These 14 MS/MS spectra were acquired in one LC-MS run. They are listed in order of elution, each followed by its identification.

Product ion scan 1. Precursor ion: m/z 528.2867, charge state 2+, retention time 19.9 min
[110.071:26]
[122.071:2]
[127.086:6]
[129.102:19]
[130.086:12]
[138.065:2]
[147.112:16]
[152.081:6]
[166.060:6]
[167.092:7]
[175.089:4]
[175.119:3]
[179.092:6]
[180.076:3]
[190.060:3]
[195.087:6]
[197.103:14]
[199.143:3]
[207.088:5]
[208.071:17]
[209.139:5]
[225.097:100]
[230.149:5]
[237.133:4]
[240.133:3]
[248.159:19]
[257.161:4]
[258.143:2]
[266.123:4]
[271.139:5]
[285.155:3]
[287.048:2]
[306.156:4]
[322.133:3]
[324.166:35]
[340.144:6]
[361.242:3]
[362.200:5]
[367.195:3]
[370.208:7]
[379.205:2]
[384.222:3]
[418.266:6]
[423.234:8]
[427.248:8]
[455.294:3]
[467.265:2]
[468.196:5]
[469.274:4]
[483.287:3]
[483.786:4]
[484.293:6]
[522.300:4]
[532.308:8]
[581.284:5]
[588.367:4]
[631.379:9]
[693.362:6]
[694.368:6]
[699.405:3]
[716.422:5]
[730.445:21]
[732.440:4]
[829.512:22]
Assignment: AMHQILSQK, 99%
PTMs: none | Formula: C45H78N14O13S | Theoretical neutral mass: 1054.5593 Da | Precursor neutral mass: 1054.559 Da
Identified fragments: 110.071 -> imm. H, 129.102 -> y(1)-18, 130.086 -> y(1)-17, 147.112 -> y(1), 175.089 -> a(2), 257.161 -> y(2)-18, 258.143 -> y(2)-17, 322.133 -> b(3)-18, 340.144 -> b(3), 362.200 -> y(3), 379.205 -> internal HQI, 427.248 -> y(7)^2, 468.196 -> b(4), 581.284 -> b(5), 588.367 -> y(5), 694.368 -> b(6), 699.405 -> y(6)-17, 716.422 -> y(6)
Probable co-eluting peptide: SHVVVNGITK [z=2] - 225.097 -> b(2), 248.159 -> y(2), 324.166 -> b(3), 361.242 -> y(3), 418.266 -> y(4), 423.234 -> b(4), 522.300 -> b(5), 532.308 -> y(5), 693.362 -> b(7), 730.445 -> y(7), 829.512 -> y(8)

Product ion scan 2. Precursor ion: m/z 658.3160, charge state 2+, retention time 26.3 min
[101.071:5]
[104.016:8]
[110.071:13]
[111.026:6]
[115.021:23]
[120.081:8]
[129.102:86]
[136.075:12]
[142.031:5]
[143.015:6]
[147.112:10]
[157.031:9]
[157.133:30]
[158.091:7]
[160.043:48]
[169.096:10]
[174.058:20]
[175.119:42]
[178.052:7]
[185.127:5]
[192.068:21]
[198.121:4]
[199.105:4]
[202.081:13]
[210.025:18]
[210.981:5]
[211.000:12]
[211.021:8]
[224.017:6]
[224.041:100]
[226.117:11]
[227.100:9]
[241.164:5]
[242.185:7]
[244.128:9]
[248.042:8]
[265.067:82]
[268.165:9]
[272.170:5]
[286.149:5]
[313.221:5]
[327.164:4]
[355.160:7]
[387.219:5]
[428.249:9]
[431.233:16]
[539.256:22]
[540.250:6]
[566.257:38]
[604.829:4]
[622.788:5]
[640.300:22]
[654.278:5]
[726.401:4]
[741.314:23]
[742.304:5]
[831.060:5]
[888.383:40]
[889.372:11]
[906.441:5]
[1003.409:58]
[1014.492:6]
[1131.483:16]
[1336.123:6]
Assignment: ALKDFSDSYNR, 99%
PTMs: none | Formula: C57H86N16O20 | Theoretical neutral mass: 1314.6204 Da | Precursor neutral mass: 1314.617 Da
Identified fragments: 120.081 -> imm. F, 136.075 -> imm. Y, 157.133 -> a(2), 158.091 -> y(1)-17, 175.119 -> y(1), 185.127 -> b(2), 313.221 -> b(3), 428.249 -> b(4), 539.256 -> y(4), 566.257 -> y(9)^2, 654.278 -> y(5), 741.314 -> y(6), 888.383 -> y(7), 1003.409 -> y(8)

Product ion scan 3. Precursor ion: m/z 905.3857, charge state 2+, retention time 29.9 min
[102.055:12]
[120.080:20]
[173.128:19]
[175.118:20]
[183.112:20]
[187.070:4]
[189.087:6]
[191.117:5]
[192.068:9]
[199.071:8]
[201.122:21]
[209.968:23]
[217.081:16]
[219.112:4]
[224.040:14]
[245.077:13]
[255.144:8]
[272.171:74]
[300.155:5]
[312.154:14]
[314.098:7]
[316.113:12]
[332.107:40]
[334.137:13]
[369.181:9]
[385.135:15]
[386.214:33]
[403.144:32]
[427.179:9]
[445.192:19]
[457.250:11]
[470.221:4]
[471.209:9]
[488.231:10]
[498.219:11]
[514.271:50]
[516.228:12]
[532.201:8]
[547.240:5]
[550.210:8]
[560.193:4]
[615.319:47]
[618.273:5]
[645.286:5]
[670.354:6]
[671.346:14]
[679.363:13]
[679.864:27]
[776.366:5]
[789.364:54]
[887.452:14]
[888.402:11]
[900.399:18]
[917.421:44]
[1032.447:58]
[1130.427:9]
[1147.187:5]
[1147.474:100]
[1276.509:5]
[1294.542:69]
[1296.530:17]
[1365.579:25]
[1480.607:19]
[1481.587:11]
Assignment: LSEDAFDDQC[+71.0371]TGANPR, 90%
Precursor neutral mass: 1808.757 Da
Identified fragments: 102.055 -> imm. E, 120.080 -> imm. F, 173.128 -> a(2), 175.118 -> y(1), 183.112 -> b(2)-18, 187.070 -> internal DA, 189.087 -> internal SE-28, 191.117 -> internal AF-28, 199.071 -> internal SE-18, 201.122 -> b(2), 217.081 -> internal SE, 219.112 -> internal AF, 245.077 -> internal ED, 255.144 -> y(2)-17, 272.171 -> y(2), 312.154 -> b(3)-18, 314.098 -> internal SED-18, 316.113 -> internal EDA, 332.107 -> internal SED, 334.137 -> internal DAF, 386.214 -> y(3), 403.144 -> internal SEDA, 427.179 -> b(4)-18, 445.192 -> b(4), 457.250 -> y(4), 488.231 -> a(5), 498.219 -> b(5)-18, 514.271 -> y(5), 516.228 -> b(5), 615.319 -> y(6), 645.286 -> b(6)-18, 789.364 -> y(7), 900.399 -> y(8)-17, 917.421 -> y(8), 1032.447 -> y(9), 1147.474 -> y(10), 1294.542 -> y(11), 1365.579 -> y(12), 1480.607 -> y(13)

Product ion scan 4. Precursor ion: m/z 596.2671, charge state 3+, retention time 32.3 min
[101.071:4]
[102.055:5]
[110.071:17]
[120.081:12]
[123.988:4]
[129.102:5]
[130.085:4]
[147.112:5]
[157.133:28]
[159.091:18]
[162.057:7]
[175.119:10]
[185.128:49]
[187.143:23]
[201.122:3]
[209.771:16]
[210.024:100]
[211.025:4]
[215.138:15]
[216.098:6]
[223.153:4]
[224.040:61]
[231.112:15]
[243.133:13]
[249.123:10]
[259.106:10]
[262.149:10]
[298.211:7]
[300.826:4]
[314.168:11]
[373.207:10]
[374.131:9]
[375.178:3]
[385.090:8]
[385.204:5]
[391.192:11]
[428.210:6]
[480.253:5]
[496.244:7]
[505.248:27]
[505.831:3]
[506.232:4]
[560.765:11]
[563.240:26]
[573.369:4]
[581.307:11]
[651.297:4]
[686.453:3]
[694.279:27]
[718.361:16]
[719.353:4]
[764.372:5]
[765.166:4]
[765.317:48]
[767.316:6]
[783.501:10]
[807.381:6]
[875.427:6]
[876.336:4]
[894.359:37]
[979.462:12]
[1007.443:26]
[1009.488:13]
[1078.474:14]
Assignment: EFDAWEPGHHTGTFR, 90%
PTMs: none | Formula: C81H107N23O24 | Theoretical neutral mass: 1785.7859 Da | Precursor neutral mass: 1785.779 Da
Identified fragments: 102.055 -> a(1), 110.071 -> imm. H, 120.081 -> imm. F, 159.091 -> imm. W, 175.119 -> y(1), 249.123 -> a(2), 259.106 -> b(2)-18, 374.131 -> b(3)-18, 428.210 -> y(7)^2, 480.253 -> y(4), 496.244 -> y(9)-18^2, 505.248 -> y(9)^2, 560.765 -> y(10)-18^2, 581.307 -> y(5), 718.361 -> y(6), 1009.488 -> y(9)

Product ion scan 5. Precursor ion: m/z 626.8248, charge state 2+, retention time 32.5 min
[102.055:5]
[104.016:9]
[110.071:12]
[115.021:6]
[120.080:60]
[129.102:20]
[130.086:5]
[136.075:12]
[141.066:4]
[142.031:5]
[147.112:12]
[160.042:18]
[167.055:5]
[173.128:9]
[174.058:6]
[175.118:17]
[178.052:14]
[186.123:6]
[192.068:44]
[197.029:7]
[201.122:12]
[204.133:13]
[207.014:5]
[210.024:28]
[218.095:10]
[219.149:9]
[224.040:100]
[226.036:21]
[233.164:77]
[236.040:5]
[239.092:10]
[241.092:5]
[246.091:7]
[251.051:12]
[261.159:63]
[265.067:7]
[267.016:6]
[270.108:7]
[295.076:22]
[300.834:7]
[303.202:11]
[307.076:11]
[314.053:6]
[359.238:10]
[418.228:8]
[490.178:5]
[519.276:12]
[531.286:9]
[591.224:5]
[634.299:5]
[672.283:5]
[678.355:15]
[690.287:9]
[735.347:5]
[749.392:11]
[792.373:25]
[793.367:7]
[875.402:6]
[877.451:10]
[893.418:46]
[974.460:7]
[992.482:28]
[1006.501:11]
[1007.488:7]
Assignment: LFVTGTDTDVGK, 99%
PTMs: none | Formula: C55H89N13O20 | Theoretical neutral mass: 1251.6347 Da | Precursor neutral mass: 1251.635 Da
Identified fragments: 120.080 -> imm. F, 129.102 -> y(1)-18, 130.086 -> y(1)-17, 147.112 -> y(1), 186.123 -> y(2)-18, 204.133 -> y(2), 233.164 -> a(2), 261.159 -> b(2), 303.202 -> y(3), 418.228 -> y(4), 519.276 -> y(5), 634.299 -> y(6), 735.347 -> y(7), 792.373 -> y(8), 875.402 -> y(9)-18, 893.418 -> y(9), 992.482 -> y(10)

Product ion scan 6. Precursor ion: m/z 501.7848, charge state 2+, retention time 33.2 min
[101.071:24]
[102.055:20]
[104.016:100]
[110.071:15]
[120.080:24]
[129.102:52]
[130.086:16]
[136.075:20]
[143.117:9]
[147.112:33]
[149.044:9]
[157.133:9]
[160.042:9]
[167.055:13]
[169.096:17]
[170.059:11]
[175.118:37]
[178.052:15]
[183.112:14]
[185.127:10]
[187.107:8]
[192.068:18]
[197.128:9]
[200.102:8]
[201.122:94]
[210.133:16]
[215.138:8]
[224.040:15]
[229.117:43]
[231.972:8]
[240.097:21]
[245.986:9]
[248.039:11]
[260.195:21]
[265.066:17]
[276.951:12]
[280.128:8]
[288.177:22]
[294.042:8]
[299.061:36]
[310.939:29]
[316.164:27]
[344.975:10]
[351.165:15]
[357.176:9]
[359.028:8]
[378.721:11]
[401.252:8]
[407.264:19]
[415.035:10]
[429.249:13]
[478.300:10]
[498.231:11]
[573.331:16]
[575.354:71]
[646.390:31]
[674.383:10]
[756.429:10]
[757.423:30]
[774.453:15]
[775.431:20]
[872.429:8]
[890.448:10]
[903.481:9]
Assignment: VEQAPAFLK, 99%
PTMs: none | Formula: C47H75N11O13 | Theoretical neutral mass: 1001.5546 Da | Precursor neutral mass: 1001.555 Da
Identified fragments: 101.071 -> imm. Q, 102.055 -> imm. E, 120.080 -> imm. F, 129.102 -> y(1)-18, 130.086 -> y(1)-17, 147.112 -> y(1), 201.122 -> a(2), 229.117 -> b(2), 260.195 -> y(2), 288.177 -> y(5)^2, 316.164 -> internal PAF, 357.176 -> b(3), 407.264 -> y(3), 429.249 -> internal PAFL, 478.300 -> y(4), 575.354 -> y(5), 646.390 -> y(6), 757.423 -> y(7)-17, 774.453 -> y(7), 903.481 -> y(8)
Probable co-eluting peptide: LDTTGLIDR [z=2] - 175.118 -> y(1), 573.331 -> y(5), 674.383 -> y(6), 775.431 -> y(7), 890.448 -> y(8)

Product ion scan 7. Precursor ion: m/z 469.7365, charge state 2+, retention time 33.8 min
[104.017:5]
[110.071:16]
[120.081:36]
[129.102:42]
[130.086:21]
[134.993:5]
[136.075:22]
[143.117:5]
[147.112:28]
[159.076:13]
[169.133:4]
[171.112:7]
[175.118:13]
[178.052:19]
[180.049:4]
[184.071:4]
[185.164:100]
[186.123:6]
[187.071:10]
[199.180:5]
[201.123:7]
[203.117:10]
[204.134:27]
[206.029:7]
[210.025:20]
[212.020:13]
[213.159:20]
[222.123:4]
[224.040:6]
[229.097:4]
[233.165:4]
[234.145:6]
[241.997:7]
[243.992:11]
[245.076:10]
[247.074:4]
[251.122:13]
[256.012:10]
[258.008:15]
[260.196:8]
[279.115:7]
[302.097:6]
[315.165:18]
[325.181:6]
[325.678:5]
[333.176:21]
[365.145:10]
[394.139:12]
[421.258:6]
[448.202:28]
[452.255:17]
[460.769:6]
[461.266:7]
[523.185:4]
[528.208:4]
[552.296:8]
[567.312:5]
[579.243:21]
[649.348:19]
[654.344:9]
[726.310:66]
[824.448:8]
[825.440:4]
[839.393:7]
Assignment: VIFMDEGK, 99%
PTMs: none | Formula: C42H67N9O13S | Theoretical neutral mass: 937.4579 Da | Precursor neutral mass: 937.458 Da
Identified fragments: 120.081 -> imm. F, 129.102 -> y(1)-18, 130.086 -> y(1)-17, 147.112 -> y(1), 159.076 -> internal EG-28, 185.164 -> a(2), 186.123 -> y(2)-18, 187.071 -> internal EG, 204.134 -> y(2), 213.159 -> b(2), 245.076 -> internal DE, 247.074 -> internal MD, 251.122 -> internal FM-28, 279.115 -> internal FM, 302.097 -> internal DEG, 315.165 -> y(3)-18, 333.176 -> y(3), 394.139 -> internal FMD, 448.202 -> y(4), 523.185 -> internal FMDE, 579.243 -> y(5), 726.310 -> y(6), 839.393 -> y(7)

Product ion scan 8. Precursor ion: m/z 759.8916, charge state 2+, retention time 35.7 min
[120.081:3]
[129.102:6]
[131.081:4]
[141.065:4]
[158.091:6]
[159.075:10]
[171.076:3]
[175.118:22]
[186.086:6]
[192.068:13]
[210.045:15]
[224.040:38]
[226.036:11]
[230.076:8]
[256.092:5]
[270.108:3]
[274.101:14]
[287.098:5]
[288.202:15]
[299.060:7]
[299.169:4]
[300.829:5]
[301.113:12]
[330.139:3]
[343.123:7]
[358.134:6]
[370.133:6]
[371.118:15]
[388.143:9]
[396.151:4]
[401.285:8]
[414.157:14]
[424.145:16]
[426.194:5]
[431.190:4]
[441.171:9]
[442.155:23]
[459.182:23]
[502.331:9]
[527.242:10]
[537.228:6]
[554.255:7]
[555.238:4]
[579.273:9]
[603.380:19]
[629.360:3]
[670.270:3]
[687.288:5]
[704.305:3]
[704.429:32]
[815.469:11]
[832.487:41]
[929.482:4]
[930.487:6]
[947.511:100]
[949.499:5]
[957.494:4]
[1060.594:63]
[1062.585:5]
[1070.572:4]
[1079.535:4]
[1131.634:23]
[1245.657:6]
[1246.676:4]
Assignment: TGDNALDQTTTIIR, 99%
PTMs: none | Formula: C62H107N19O25 | Theoretical neutral mass: 1517.7686 Da | Precursor neutral mass: 1517.769 Da
Identified fragments: 131.081 -> a(2), 141.065 -> b(2)-18, 158.091 -> y(1)-17, 159.075 -> b(2), 175.118 -> y(1), 186.086 -> internal NA, 230.076 -> internal DN, 256.092 -> b(3)-18, 274.101 -> b(3), 287.098 -> internal GDN, 288.202 -> y(2), 299.169 -> internal NAL, 301.113 -> internal DNA, 358.134 -> internal GDNA, 370.133 -> b(4)-18, 371.118 -> b(4)-17, 388.143 -> b(4), 401.285 -> y(3), 441.171 -> b(5)-18, 442.155 -> b(5)-17, 459.182 -> b(5), 502.331 -> y(4), 554.255 -> b(6)-18, 555.238 -> b(6)-17, 603.380 -> y(5), 670.270 -> b(7)-17, 687.288 -> b(7), 704.429 -> y(6), 815.469 -> y(7)-17, 832.487 -> y(7), 930.487 -> y(8)-17, 947.511 -> y(8), 1060.594 -> y(9), 1131.634 -> y(10), 1245.657 -> y(11)

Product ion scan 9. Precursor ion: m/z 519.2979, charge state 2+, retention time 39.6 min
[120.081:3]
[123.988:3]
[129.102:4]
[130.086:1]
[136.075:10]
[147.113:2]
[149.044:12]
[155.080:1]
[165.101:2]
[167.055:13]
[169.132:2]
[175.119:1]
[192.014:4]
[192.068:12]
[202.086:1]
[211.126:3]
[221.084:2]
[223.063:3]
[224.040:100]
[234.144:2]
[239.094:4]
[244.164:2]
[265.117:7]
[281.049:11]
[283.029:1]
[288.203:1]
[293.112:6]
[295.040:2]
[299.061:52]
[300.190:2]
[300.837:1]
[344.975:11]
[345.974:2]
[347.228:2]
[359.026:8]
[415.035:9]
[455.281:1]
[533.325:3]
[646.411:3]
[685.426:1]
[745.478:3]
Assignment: YEVISVLSK, 90%
PTMs: none | Formula: C48H80N10O15 | Theoretical neutral mass: 1036.5805 Da | Precursor neutral mass: 1036.581 Da
Identified fragments: 129.102 -> y(1)-18, 130.086 -> y(1)-17, 136.075 -> imm. Y, 147.113 -> y(1), 234.144 -> y(2), 265.117 -> a(2), 293.112 -> b(2), 347.228 -> y(3), 533.325 -> y(5), 646.411 -> y(6), 745.478 -> y(7)

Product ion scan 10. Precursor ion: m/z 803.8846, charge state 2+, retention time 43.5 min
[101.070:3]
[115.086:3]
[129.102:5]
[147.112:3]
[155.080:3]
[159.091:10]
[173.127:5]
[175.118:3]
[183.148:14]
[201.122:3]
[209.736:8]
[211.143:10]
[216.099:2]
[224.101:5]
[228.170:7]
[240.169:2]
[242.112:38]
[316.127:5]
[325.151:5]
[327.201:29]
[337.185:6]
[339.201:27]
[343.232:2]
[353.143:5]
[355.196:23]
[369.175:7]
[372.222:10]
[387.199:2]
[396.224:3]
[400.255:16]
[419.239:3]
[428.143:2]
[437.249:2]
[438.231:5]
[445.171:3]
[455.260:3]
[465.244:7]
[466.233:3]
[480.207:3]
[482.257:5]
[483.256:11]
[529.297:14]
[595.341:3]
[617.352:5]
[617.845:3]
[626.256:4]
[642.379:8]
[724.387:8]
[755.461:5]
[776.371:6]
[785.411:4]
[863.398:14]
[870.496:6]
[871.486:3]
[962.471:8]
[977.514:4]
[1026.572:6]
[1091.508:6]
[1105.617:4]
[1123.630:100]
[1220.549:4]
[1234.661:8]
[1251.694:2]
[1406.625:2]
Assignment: TVWEEVSGGQDIMR, 90%
PTMs: none | Formula: C68H107N19O24S | Theoretical neutral mass: 1605.7457 Da | Precursor neutral mass: 1605.755 Da
Identified fragments: 101.070 -> imm. Q, 159.091 -> imm. W, 173.127 -> a(2), 175.118 -> y(1), 201.122 -> b(2), 387.199 -> b(3), 419.239 -> y(3), 776.371 -> y(7), 863.398 -> y(8), 962.471 -> y(9), 1091.508 -> y(10), 1220.549 -> y(11), 1406.625 -> y(12)

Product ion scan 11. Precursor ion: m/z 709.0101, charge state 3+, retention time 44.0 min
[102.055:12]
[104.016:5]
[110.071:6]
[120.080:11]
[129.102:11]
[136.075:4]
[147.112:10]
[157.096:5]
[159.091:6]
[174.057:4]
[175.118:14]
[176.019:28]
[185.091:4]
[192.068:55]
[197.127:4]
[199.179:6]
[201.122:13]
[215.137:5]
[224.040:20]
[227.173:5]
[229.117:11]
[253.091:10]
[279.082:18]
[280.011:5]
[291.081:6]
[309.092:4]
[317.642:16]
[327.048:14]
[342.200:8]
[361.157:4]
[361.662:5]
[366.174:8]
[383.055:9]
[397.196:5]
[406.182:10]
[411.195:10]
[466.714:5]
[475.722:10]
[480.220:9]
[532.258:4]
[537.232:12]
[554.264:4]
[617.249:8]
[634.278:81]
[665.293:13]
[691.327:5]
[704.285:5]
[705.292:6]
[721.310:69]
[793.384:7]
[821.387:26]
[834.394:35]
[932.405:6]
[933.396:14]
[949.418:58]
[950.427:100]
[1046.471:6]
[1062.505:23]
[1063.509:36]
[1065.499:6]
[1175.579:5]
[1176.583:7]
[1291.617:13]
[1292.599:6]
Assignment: DHLNGQGVEIIDISPMGC[+71.0371]R, 90%
Precursor neutral mass: 2124.008 Da
Identified fragments: 102.055 -> imm. E, 110.071 -> imm. H, 129.102 -> internal GV-28, 157.096 -> internal GV, 175.118 -> y(1), 185.091 -> internal SP, 199.179 -> internal II-28, 201.122 -> internal IS, 227.173 -> internal II, 229.117 -> internal VE, 253.091 -> b(2), 317.642 -> y(5)^2, 342.200 -> internal VEI, 361.157 -> y(6)^2, 361.662 -> b(7)^2, 366.174 -> b(3), 406.182 -> y(3), 411.195 -> b(8)^2, 466.714 -> b(9)-18^2, 475.722 -> b(9)^2, 480.220 -> b(4), 532.258 -> b(10)^2, 537.232 -> b(5), 617.249 -> y(5)-17, 634.278 -> y(5), 665.293 -> b(6), 704.285 -> y(6)-17, 705.292 -> b(7)-17, 721.310 -> y(6), 793.384 -> a(8), 821.387 -> b(8), 834.394 -> y(7), 932.405 -> b(9)-18, 933.396 -> b(9)-17, 949.418 -> y(8), 950.427 -> b(9), 1046.471 -> b(10)-17, 1062.505 -> y(9), 1063.509 -> b(10), 1175.579 -> y(10), 1176.583 -> b(11), 1291.617 -> b(12)

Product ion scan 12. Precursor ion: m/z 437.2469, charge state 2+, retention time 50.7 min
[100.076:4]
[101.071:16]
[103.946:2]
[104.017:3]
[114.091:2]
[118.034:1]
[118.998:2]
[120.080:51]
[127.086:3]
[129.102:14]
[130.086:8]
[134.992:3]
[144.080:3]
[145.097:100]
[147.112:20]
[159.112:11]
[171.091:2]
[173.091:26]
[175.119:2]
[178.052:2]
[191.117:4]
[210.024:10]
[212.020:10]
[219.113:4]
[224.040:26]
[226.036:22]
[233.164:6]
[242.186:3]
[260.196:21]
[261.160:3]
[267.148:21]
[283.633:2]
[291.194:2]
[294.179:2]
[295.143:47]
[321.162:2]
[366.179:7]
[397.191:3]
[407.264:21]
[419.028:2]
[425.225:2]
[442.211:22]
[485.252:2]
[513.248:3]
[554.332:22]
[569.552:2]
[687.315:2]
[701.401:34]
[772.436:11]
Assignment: TAFFFLK, 99%
PTMs: none | Formula: C46H64N8O9 | Theoretical neutral mass: 872.4796 Da | Precursor neutral mass: 872.479 Da
Identified fragments: 120.080 -> imm. F, 129.102 -> y(1)-18, 130.086 -> y(1)-17, 145.097 -> a(2), 147.112 -> y(1), 173.091 -> b(2), 191.117 -> internal AF-28, 219.113 -> internal AF, 233.164 -> internal FL-28, 242.186 -> y(2)-18, 260.196 -> y(2), 261.160 -> internal FL, 267.148 -> internal FF-28, 295.143 -> internal FF, 366.179 -> internal AFF, 407.264 -> y(3), 442.211 -> internal FFF, 513.248 -> internal AFFF, 554.332 -> y(4), 701.401 -> y(5), 772.436 -> y(6)

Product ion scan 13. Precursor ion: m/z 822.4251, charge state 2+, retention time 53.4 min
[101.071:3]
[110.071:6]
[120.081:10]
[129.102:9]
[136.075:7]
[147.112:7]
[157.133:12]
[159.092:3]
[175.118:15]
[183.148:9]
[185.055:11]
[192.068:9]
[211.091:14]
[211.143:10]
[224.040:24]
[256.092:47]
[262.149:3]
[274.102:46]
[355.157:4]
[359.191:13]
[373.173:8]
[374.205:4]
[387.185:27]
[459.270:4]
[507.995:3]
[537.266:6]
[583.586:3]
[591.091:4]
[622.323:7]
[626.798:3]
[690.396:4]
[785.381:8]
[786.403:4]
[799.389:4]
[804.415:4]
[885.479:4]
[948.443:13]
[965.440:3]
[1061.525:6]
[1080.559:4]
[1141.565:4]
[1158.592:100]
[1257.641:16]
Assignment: DSAIVPLYYYVNAR, 99%
PTMs: none | Formula: C77H114N18O22 | Theoretical neutral mass: 1642.8355 Da | Precursor neutral mass: 1642.836 Da
Identified fragments: 136.075 -> imm. Y, 175.118 -> y(1), 183.148 -> internal PL-28, 185.055 -> b(2)-18, 211.143 -> internal PL, 256.092 -> b(3)-18, 274.102 -> b(3), 359.191 -> a(4), 374.205 -> internal PLY, 387.185 -> b(4), 459.270 -> y(4), 537.266 -> internal PLYY, 622.323 -> y(5), 785.381 -> y(6), 799.389 -> internal PLYYYV, 948.443 -> y(7), 1061.525 -> y(8), 1141.565 -> y(9)-17, 1158.592 -> y(9), 1257.641 -> y(10)

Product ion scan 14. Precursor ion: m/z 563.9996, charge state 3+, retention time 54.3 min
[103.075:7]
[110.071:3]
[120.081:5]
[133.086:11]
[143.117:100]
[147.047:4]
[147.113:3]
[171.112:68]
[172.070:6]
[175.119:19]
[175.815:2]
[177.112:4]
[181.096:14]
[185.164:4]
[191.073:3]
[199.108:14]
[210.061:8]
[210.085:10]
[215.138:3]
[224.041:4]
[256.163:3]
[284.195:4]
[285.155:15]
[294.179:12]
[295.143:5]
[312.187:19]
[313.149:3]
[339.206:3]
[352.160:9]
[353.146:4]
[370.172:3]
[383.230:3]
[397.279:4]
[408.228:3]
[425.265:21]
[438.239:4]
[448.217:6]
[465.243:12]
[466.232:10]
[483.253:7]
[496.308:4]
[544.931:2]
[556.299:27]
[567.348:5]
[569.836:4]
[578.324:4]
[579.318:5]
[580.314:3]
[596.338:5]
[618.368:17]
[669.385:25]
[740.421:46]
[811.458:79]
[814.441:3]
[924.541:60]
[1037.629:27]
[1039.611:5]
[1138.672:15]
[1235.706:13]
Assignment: AVIGNPTLIAAIMLHR, 99%
PTMs: none | Formula: C76H132N22O19S | Theoretical neutral mass: 1688.9760 Da | Precursor neutral mass: 1688.977 Da
Identified fragments: 110.071 -> imm. H, 143.117 -> a(2), 171.112 -> b(2), 172.070 -> internal GN, 175.119 -> y(1), 181.096 -> internal PT-18, 199.108 -> internal PT, 215.138 -> internal TL, 256.163 -> internal IAA, 284.195 -> b(3), 285.155 -> internal IGN, 313.149 -> internal NPT, 370.172 -> internal GNPT, 408.228 -> y(3)-17, 425.265 -> y(3), 438.239 -> b(5)-17, 496.308 -> internal PTLIA, 556.299 -> y(4), 567.348 -> internal PTLIAA, 569.836 -> y(10)^2, 618.368 -> y(11)^2, 669.385 -> y(5), 740.421 -> y(6), 811.458 -> y(7), 924.541 -> y(8), 1037.629 -> y(9), 1138.672 -> y(10), 1235.706 -> y(11)

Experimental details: Protease: trypsin. The mass spectrometer was Q Exactive HF.